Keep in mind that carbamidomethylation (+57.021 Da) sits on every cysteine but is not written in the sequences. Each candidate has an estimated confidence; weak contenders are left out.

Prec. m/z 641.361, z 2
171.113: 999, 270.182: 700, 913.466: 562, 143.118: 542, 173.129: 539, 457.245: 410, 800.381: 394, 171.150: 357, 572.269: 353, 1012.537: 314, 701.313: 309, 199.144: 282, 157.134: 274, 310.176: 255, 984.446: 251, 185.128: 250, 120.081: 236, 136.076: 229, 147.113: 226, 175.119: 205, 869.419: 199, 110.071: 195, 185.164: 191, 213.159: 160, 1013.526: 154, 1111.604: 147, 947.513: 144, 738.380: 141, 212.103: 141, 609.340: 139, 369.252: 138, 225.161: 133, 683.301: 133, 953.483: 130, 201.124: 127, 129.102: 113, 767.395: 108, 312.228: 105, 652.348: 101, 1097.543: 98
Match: AVVVLVEN[Deamidated]FYK
Posterior probability: 99%
Elemental formula: C62H96N12O17; Monoisotopic mass: 1280.7016 Da; Share of listed intensity explained: 68%; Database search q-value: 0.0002; Protein: Protein S100-A16 (S100A16, Q0VCM0); Position in protein: 11-21; Observed mass: 1280.707 Da
Peak annotations:
120.081: immonium F
129.102: y1-H2O+
136.076: immonium Y
143.118: a2+
147.113: y1+
171.113: b2+
171.150: int. VV-CO
185.164: int. VL-CO
199.144: int. VV
213.159: int. VL
270.182: b3+
310.176: y2+
312.228: int. VVL
369.252: b4+
457.245: y3+
572.269: y4+
683.301: y5-H2O+
701.313: y5+
800.381: y6+
913.466: y7+
1012.537: y8+
1111.604: y9+

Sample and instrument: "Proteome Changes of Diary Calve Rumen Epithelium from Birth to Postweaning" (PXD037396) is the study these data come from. This one is from Bos taurus. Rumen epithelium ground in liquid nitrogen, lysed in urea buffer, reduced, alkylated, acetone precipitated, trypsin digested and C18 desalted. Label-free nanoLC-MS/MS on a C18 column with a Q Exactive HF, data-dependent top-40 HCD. Sample conditions: strain: Holstein; material: rumen epithelium. Protein cleavage by trypsin. Fragmentation was carried out by HCD, with Q Exactive HF as the instrument.